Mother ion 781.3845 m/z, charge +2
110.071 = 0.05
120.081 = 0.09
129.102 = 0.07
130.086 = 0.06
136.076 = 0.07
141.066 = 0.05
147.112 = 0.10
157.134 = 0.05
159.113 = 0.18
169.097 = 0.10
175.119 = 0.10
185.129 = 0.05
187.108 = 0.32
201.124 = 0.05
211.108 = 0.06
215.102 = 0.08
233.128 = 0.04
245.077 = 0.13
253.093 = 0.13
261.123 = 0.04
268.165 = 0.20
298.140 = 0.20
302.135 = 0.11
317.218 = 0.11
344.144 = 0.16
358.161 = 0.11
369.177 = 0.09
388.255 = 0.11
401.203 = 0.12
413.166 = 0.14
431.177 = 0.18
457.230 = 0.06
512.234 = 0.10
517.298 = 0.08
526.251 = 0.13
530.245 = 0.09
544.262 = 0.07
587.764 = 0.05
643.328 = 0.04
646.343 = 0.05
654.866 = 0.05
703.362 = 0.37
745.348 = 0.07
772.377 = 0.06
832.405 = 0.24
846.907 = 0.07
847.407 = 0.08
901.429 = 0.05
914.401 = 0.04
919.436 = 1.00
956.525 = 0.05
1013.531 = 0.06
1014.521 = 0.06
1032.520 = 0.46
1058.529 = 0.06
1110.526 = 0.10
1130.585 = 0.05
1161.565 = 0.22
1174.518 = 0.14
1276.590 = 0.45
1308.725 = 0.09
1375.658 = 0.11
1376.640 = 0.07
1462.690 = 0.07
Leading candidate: VSVDELSEGEEAGIK
Match confidence: near certain, 99%
Molecular formula: C65H108N16O28; Error: +1.6 ppm; Share of listed intensity explained: 73%; Bonds covered: 13 of 14; Precursor neutral mass: 1560.754 Da; Residues the ladder does not order: G13-I14
Marked peaks:
919.44,y9
1032.52,y10
1276.59,y12
703.36,y7
187.11,b2
832.41,y8
1161.57,y11
268.17,b3-H2O
431.18,int SVDE
159.11,a2
344.14,int VDE
1174.52,b11
245.08,int DE
401.20,b4
317.22,y3
388.26,y4
358.16,int DEL
302.14,int SVD
1375.66,y13
147.11,y1
169.10,b2-H2O
512.23,b5-H2O
530.25,b5
517.30,y5
215.10,int VD
129.10,y1-H2O
1376.64,y13 M+1
1462.69,y14
457.23,int VDEL
772.38,parent-H2O^2
130.09,y1-NH3
646.34,y6
901.43,y9-H2O
201.12,int LS
643.33,b6

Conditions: The enzyme used for digestion was trypsin. The fragmentation method was HCD, and the measurements were made on Q Exactive.